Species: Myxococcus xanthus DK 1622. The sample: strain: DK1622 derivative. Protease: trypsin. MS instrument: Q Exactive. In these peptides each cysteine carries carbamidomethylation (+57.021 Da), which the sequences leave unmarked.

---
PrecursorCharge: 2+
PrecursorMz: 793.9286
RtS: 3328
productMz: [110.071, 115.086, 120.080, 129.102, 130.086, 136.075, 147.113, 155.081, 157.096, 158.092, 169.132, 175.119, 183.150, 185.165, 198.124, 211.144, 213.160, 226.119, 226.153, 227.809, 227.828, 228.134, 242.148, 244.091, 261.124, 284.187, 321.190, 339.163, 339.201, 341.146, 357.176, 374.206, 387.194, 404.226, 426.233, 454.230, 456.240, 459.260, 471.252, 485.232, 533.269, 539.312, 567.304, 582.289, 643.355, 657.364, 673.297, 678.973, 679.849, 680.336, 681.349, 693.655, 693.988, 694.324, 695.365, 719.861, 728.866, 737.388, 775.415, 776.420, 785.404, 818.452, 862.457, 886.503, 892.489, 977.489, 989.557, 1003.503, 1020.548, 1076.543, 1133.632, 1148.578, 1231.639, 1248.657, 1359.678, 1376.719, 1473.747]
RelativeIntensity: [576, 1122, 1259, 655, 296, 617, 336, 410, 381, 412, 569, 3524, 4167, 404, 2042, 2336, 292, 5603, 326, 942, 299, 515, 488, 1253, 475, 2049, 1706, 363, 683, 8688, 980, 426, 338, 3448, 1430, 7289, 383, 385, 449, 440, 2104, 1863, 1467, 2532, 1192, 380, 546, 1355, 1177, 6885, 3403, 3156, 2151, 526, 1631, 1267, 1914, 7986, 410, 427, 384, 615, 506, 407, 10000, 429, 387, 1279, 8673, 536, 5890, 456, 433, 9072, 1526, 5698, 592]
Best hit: LPQDLQVIFETGAR (prob. 0.99)
Mods: none | Formula: C71H115N19O22 | Theoretical neutral mass: 1585.8464 Da | Explained intensity: 72% | Backbone bonds with an ion: 10 of 13 | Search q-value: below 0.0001 | Protein: DUF423 domain-containing protein (MXAN_2377, Q1D9S6) | Organism: Myxococcus xanthus | Measured neutral mass: 1585.843 Da | Order not fixed by the main ion series: V7-I8, T11-A13
Peaks accounted for: 892.489 y8, 1248.657 y11, 341.146 int(PQD), 1020.548 y9, 737.388 y13^2, 454.230 b4, 680.336 y6, 1133.632 y10, 1376.719 y12, 226.119 int(PQ), 183.150 a2, 175.119 y1, 404.226 y4, 582.289 int(PQDLQ), 211.144 b2, 533.269 y5, 198.124 int(PQ-CO), 321.190 b3-H2O, 426.233 a4, 120.080 imm F, 244.091 int(QD), 357.176 int(QDL), 339.201 b3, 228.134 int(QV), 242.148 int(LQ), 1231.639 y11-NH3, 158.092 y1-NH3, 775.415 y7-H2O, 185.165 int(VI-CO), 213.160 int(VI)